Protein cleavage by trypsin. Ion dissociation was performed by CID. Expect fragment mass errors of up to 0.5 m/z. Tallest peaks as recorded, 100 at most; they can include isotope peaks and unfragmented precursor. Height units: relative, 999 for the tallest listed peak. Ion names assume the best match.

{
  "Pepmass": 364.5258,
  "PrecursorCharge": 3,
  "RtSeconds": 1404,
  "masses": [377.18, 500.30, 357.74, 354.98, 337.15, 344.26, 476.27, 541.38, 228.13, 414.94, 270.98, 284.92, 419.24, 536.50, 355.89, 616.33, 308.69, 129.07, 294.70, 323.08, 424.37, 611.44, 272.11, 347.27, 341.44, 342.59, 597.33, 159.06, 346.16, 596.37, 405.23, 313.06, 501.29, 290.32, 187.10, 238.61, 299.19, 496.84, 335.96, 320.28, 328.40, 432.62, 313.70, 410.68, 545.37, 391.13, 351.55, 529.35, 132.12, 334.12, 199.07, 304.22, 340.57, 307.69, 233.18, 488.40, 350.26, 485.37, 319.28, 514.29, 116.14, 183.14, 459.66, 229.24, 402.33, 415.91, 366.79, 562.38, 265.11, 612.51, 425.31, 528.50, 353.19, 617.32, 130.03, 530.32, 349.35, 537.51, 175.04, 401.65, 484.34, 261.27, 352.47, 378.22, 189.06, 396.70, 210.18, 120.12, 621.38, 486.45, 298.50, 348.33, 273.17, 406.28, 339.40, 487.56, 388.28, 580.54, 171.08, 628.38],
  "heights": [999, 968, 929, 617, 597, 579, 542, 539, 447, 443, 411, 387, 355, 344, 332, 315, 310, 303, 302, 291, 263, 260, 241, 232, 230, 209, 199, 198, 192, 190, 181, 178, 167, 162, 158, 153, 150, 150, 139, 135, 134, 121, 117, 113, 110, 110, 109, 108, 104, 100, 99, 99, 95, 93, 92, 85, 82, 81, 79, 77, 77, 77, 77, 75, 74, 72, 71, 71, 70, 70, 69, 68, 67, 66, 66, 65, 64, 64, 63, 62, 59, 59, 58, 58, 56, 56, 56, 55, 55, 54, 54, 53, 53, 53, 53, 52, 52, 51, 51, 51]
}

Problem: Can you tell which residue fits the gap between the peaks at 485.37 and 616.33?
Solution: They sit 130.96 apart, and that matches methionine (M) (residue mass 131.04).

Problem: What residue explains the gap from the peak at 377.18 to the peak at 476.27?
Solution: The peaks are 99.09 apart, matching valine (V) with residue mass 99.07.

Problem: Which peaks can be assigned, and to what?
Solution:
377.18  y3
476.27  y4
228.13  b2
616.33  b5
308.69  b5++
159.06  Imm-W
290.32  y2
238.61  y4++
496.84  y8++
432.62  y7++
304.22  y5++
485.37  b4
617.32  b5 isotope
175.04  y1
378.22  y3 isotope

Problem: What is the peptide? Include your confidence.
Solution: VKWAMVSDR
How sure: confident, 99%
Other candidates: none

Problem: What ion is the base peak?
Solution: The ion y3 accounts for m/z 377.18: the last 3 residues (SDR), charge 1+.

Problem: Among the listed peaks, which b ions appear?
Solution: b2, b4 and b5.

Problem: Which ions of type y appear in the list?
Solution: y1, y2, y3, y4, y5, y7 and y8.